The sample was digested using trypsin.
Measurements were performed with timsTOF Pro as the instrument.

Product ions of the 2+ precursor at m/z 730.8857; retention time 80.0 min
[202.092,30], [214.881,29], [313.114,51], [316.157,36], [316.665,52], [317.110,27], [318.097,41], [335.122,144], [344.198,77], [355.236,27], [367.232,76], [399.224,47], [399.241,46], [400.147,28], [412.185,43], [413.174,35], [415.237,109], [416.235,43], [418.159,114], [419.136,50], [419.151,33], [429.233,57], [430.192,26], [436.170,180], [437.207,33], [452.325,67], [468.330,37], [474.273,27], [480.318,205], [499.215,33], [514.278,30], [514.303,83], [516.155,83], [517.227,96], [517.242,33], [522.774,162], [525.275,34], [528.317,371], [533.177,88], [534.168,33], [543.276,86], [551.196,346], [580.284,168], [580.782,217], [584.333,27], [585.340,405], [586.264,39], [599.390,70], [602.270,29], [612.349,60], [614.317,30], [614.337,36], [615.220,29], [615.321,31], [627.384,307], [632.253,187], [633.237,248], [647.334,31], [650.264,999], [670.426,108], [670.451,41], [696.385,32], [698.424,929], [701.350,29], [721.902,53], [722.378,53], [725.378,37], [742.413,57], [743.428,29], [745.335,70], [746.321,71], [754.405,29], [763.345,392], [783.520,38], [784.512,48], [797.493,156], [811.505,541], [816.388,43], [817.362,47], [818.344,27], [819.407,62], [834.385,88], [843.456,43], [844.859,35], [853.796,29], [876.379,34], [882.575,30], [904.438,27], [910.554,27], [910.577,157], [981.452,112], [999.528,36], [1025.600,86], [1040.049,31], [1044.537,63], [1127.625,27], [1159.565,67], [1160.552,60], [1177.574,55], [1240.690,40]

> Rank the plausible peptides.
* LGIPVFAIVDTNSD, 99%

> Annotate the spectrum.
y3 at 335.122; y4 at 436.170; y5 at 551.196; y6 at 650.264; y7 at 763.345; y8 at 834.385; y9 at 981.452; y11 at 1177.574; b5 at 480.318; b6 at 627.384; b7 at 698.424; b8 at 811.505; b9 at 910.577; b10 at 1025.600; b12 at 1240.690; y3-H2O at 317.110; y3-NH3 at 318.097; y4-H2O at 418.159; y4-NH3 at 419.136; y5-H2O at 533.177; y5-NH3 at 534.168; y6-H2O at 632.253; y6-NH3 at 633.237; y7-H2O at 745.335; y7-NH3 at 746.321; y8-NH3 at 817.362; y11-H2O at 1159.565; y11-NH3 at 1160.552; a5 at 452.325; a6 at 599.390; a7 at 670.426; precursor-NH3++ at 722.378; int PVF at 344.198; int GIPV at 367.232; int AIVD at 399.224; int PVFA at 415.237; int IVDT at 429.233; int VDTN at 430.192; int PVFAI at 528.317